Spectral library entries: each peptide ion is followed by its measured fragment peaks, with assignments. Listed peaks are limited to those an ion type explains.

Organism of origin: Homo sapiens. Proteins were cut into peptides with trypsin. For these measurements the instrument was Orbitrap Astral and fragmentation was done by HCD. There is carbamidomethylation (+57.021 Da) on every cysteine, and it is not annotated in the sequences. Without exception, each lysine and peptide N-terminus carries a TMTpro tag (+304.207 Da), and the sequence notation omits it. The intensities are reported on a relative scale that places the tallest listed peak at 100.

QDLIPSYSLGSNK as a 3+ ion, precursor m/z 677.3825
m/z:136.076 | height:27 | label:imm(Y); m/z:305.213 | height:17 | label:whole tag; m/z:330.143 | height:11 | label:internal PSY-H2O; m/z:348.159 | height:11 | label:internal PSY; m/z:433.274 | height:12 | label:b1; m/z:435.184 | height:11 | label:internal PSYS;
m/z:451.318 | height:35 | label:y1; m/z:548.300 | height:68 | label:b2; m/z:565.360 | height:17 | label:y2; m/z:652.397 | height:25 | label:y3; m/z:661.385 | height:86 | label:b3; m/z:709.415 | height:53 | label:y4;
m/z:746.475 | height:10 | label:a4; m/z:774.464 | height:100 | label:b4; m/z:822.505 | height:9 | label:y5; m/z:958.568 | height:12 | label:b6
Estimated probability: 99%

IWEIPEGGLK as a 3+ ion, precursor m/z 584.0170
m/z:199.108 | height:26 | label:internal PE-CO; m/z:227.102 | height:21 | label:internal PE; m/z:284.124 | height:12 | label:internal PEG; m/z:305.214 | height:12 | label:whole tag; m/z:341.145 | height:8 | label:internal PEGG; m/z:390.304 | height:9 | label:a1;
m/z:418.297 | height:43 | label:b1; m/z:451.319 | height:52 | label:y1; m/z:452.773 | height:33 | label:y6^2; m/z:564.402 | height:14 | label:y2; m/z:604.377 | height:20 | label:b2; m/z:621.425 | height:14 | label:y3;
m/z:678.446 | height:52 | label:y4; m/z:705.431 | height:10 | label:a3; m/z:733.420 | height:100 | label:b3; m/z:789.476 | height:6 | label:y5-H2O; m/z:807.485 | height:7 | label:y5; m/z:846.501 | height:50 | label:b4;
m/z:904.544 | height:20 | label:y6
Estimated probability: 99%

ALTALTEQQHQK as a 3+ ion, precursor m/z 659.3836
m/z:110.071 | height:38 | label:imm(H); m/z:305.214 | height:36 | label:whole tag; m/z:451.322 | height:100 | label:y1; m/z:579.382 | height:25 | label:y2; m/z:601.835 | height:22 | label:y7^2; m/z:693.890 | height:23 | label:y9^2;
m/z:800.956 | height:43 | label:y11^2; m/z:1260.720 | height:27 | label:b9
Estimated probability: 98%

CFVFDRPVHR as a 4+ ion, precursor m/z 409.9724
m/z:110.071 | height:14 | label:imm(H); m/z:120.081 | height:100 | label:imm(F); m/z:175.119 | height:44 | label:y1; m/z:305.214 | height:51 | label:whole tag; m/z:332.702 | height:20 | label:y5^2; m/z:390.217 | height:7 | label:y6^2;
m/z:437.248 | height:16 | label:a1; m/z:463.750 | height:71 | label:y7^2; m/z:465.246 | height:60 | label:b1; m/z:508.299 | height:15 | label:y4; m/z:513.283 | height:23 | label:y8^2; m/z:513.786 | height:24 | label:y8^2 isotope;
m/z:612.314 | height:25 | label:b2
Estimated probability: 99%

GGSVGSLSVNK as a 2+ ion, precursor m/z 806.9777
m/z:305.214 | height:37 | label:whole tag; m/z:451.318 | height:100 | label:y1; m/z:506.292 | height:47 | label:b3; m/z:565.367 | height:26 | label:y2; m/z:605.360 | height:56 | label:b4; m/z:749.425 | height:63 | label:b6;
m/z:834.502 | height:30 | label:a7; m/z:844.494 | height:49 | label:b7-H2O; m/z:862.509 | height:31 | label:b7; m/z:931.522 | height:27 | label:b8-H2O; m/z:949.527 | height:45 | label:b8; m/z:1030.598 | height:38 | label:b9-H2O
Estimated probability: 99%

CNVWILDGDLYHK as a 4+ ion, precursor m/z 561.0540
m/z:136.076 | height:100 | label:imm(Y); m/z:159.091 | height:56 | label:imm(W); m/z:272.176 | height:7 | label:internal WI-CO; m/z:294.691 | height:15 | label:y2^2; m/z:300.169 | height:7 | label:internal WI; m/z:305.214 | height:8 | label:whole tag;
m/z:401.167 | height:7 | label:internal LDGD; m/z:451.320 | height:26 | label:y1; m/z:465.244 | height:18 | label:b1; m/z:518.791 | height:11 | label:y6^2; m/z:551.291 | height:9 | label:a2; m/z:576.302 | height:17 | label:y7^2;
m/z:579.288 | height:43 | label:b2; m/z:588.379 | height:26 | label:y2; m/z:632.846 | height:29 | label:y8^2; m/z:650.359 | height:11 | label:a3; m/z:678.354 | height:59 | label:b3; m/z:689.384 | height:12 | label:y9^2;
m/z:751.440 | height:9 | label:y3; m/z:782.423 | height:19 | label:y10^2
Estimated probability: 99%